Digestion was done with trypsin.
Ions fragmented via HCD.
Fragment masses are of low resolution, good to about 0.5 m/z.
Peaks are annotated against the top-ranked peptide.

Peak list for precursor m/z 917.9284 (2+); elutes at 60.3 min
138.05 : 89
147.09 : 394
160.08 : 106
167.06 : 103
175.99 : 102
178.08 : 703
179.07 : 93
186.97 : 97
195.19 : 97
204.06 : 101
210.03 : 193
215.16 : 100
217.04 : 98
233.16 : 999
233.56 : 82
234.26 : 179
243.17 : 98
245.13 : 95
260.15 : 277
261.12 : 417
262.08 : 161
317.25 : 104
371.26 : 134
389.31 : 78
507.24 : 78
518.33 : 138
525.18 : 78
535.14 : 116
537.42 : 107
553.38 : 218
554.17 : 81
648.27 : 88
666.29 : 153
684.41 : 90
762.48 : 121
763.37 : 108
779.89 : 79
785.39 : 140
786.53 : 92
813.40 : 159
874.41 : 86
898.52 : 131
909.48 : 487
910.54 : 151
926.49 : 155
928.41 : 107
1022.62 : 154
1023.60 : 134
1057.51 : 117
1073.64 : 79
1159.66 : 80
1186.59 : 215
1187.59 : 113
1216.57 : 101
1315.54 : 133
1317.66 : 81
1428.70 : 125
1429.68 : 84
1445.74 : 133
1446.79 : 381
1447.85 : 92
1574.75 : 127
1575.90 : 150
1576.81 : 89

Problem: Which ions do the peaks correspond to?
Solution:
147.09  y(1)+
260.15  y(2)+
389.31  y(3)+
518.33  y(4)+
762.48  y(6)+
1022.62  y(8)+
1159.66  y(9)+
1216.57  y(10)+
666.29  y(11)++
1445.74  y(13)+
1574.75  y(14)+
261.12  b(2)+
813.40  b(8)+
926.49  b(9)+
1073.64  b(10)+
537.42  b(10)++
1317.66  b(12)+
1446.79  b(13)+
1575.90  b(14)+
371.26  y(3)-H2O+
233.16  a(2)+
648.27  a(7)+
898.52  a(9)+
243.17  b(2)-H2O+ or y(2)-NH3+
1428.70  b(13)-H2O+ or y(13)-NH3+
1447.85  b(13)+ isotope
1576.81  b(14)+ isotope

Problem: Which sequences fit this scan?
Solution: FIEGGDGHLFEDEEIK, 99%

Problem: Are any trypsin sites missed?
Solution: No, none.

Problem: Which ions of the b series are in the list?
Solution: b2, b8, b9, b10, b12, b13 and b14.